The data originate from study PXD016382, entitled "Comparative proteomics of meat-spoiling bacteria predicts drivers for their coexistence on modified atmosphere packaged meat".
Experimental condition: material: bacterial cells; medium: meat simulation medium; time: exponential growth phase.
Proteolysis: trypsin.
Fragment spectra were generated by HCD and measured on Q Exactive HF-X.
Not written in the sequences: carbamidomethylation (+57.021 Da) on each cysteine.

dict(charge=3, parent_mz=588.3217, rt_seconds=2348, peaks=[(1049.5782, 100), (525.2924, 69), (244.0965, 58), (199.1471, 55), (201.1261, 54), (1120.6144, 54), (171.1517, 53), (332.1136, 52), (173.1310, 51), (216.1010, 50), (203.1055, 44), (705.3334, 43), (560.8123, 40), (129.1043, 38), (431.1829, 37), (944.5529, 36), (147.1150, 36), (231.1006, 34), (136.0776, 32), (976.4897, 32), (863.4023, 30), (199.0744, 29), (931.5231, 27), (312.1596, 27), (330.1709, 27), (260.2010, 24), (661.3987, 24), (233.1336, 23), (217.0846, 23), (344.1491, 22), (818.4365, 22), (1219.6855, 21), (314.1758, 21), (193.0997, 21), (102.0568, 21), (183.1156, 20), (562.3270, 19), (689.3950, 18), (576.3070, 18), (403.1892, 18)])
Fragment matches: 147.12 = y1 | 562.33 = y5 | 661.40 = y6 | 1049.58 = y9 | 525.29 = y9 2+ | 1120.61 = y10 | 560.81 = y10 2+ | 1219.69 = y11 | 201.13 = b2 | 330.17 = b3 | 129.10 = y1-H2O | 183.12 = b2-H2O | 312.16 = b3-H2O | 173.13 = a2 | 171.15 = internal VV-CO | 199.07 = internal SE-H2O | 199.15 = internal VV | 217.08 = internal SE | 314.18 = internal DVV | 332.11 = internal SED | 344.15 = internal EDV | 431.18 = internal SEDV | 102.06 = immonium E | 136.08 = immonium Y
Peptide call: ISEDVVAPYQVEASKK (prob. 99%)
Modifications: none
Molecular formula: C78H127N19O27
Monoisotopic mass: 1761.9149 Da
Mass error: +16.1 ppm
Matched intensity: 65%
Bonds covered: 8 of 15
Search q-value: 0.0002
Source protein: Acyl-ACP thioesterase (CKN69_04045, A0A7Z8G517)
Position in protein: 124-139
Order taken from the database: I1-S2, D4-V5, P8-Q10, E12-K15